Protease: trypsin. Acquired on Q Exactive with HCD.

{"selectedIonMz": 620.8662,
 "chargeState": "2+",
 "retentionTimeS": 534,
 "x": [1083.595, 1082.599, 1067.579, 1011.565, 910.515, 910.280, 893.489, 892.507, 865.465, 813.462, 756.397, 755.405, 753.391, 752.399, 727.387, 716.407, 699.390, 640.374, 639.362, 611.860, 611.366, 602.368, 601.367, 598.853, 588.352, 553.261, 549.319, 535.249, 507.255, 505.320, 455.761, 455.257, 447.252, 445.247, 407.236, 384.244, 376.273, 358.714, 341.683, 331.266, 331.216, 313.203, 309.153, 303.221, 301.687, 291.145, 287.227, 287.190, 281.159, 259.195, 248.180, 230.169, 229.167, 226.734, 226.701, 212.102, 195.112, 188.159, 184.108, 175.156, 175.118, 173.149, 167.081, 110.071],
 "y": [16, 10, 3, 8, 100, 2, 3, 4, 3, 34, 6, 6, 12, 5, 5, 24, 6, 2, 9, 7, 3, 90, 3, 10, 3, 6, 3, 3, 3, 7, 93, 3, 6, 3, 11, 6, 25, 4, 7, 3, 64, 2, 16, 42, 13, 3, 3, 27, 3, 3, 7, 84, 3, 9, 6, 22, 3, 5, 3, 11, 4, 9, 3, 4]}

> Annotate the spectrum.
910.52 -> y6+, 455.76 -> y6++, 602.37 -> y3+, 230.17 -> whole tag, 331.22 -> b1+, 303.22 -> a1+, 813.46 -> y5+, 376.27 -> y1+, 716.41 -> y4+, 212.10 -> internal PN, 309.15 -> internal PPN, 407.24 -> y5++, 639.36 -> b4+, 505.32 -> y2+, 611.86 -> precursor-H2O++, 447.25 -> y6-NH3++, 699.39 -> y4-NH3+, 358.71 -> y4++, 892.51 -> y6-H2O+, 195.11 -> internal PP, 535.25 -> internal PPNPE, 611.37 -> a4+, 893.49 -> y6-NH3+, 184.11 -> internal PN-CO, 865.47 -> b6+, 640.37 -> b4+ M+1

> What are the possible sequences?
[+229.1629]-TPPNPEK[+229.1629]
Assignment confidence: almost certain, 99%
Not ruled out: none

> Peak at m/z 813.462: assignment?
m/z 813.462 is y5+: the last 5 residues (PNPEK), charge 1+.

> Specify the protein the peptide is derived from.
Protein TIC 55, chloroplastic (TIC55, Q9SK50), residues 199 to 205 (not unique: other genes encoding it, 1).